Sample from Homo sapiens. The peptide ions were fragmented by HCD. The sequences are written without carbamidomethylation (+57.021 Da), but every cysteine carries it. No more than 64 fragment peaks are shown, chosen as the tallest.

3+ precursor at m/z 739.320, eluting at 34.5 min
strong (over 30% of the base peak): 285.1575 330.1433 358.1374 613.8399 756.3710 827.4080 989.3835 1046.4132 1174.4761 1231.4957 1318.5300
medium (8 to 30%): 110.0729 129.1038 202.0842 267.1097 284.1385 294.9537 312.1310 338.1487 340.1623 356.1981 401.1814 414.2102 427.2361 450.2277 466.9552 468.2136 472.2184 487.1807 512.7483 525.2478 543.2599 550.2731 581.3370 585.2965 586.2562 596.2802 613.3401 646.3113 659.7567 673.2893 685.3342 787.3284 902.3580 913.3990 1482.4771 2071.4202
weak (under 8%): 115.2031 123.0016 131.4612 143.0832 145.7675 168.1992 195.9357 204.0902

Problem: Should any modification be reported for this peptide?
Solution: No, none.

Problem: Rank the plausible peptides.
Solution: GGGSAAAAAAAAASGGAGSDNSVEHSD (firm)

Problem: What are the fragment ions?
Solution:
358.1374 y(3)
487.1807 y(4)
586.2562 y(5)
673.2893 y(6)
787.3284 y(7)
902.3580 y(8)
989.3835 y(9)
1046.4132 y(10)
1174.4761 y(12)
1231.4957 y(13)
1318.5300 y(14)
330.1433 b(5)
401.1814 b(6)
472.2184 b(7)
543.2599 b(8)
685.3342 b(10)
756.3710 b(11)
827.4080 b(12)
312.1310 b(5)-18
525.2478 b(8)-18
596.2802 b(9)-18
143.0832 internal-AA
202.0842 internal-NS
267.1097 internal-EH
285.1575 internal-AAAA
110.0729 imm. H

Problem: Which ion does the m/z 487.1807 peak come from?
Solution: The peak at m/z 487.1807 is assigned to y(4), which represents the last 4 residues (EHSD), charge 1+.